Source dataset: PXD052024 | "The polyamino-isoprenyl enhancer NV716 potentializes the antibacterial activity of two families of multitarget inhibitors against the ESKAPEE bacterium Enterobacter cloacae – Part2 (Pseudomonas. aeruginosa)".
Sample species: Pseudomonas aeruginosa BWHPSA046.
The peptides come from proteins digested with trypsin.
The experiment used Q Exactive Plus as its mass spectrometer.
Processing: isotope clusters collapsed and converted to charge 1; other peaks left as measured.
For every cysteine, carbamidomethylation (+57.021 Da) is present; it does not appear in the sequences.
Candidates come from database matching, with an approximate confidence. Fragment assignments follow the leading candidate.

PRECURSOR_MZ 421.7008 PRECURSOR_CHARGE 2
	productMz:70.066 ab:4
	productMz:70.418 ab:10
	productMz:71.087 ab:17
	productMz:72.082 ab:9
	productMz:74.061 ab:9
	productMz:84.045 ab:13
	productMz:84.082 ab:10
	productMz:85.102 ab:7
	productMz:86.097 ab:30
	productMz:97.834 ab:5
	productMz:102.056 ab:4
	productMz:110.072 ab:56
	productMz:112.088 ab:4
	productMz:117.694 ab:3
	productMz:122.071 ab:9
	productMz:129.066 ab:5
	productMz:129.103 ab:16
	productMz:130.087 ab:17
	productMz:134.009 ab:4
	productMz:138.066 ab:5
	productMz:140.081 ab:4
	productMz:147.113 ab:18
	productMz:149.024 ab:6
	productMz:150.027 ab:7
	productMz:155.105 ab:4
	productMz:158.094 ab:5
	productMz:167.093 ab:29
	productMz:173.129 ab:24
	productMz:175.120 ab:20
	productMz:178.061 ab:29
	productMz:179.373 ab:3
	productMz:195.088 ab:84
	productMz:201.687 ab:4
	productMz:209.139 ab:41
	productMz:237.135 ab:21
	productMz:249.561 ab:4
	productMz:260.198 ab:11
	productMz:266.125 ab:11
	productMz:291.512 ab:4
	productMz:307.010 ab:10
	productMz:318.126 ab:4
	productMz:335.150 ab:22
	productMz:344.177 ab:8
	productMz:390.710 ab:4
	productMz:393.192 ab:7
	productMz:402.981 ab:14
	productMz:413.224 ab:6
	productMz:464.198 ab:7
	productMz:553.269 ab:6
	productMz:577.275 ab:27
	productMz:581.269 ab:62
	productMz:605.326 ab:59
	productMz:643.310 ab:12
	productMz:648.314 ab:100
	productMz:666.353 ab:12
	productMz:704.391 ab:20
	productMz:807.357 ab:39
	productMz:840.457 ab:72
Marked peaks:
175.120	y1 +R
335.150	y2 +C
464.198	y3 +E
577.275	y4 +L
648.314	y5 +A
393.192	y6(2+) +H
195.088	b2 +GH
266.125	b3 +A
158.094	y1-NH3
318.126	y2-NH3
167.093	a2
84.045	Imm-E-H2O
86.097	Imm-L/I
102.056	Imm-E
110.072	Imm-H
112.088	Imm-R-NH3
Candidate: GHALECR [99%]
Elemental formula: C33H55N13O11S
Theoretical neutral mass: 841.3865 Da
Precursor neutral mass: 841.387 Da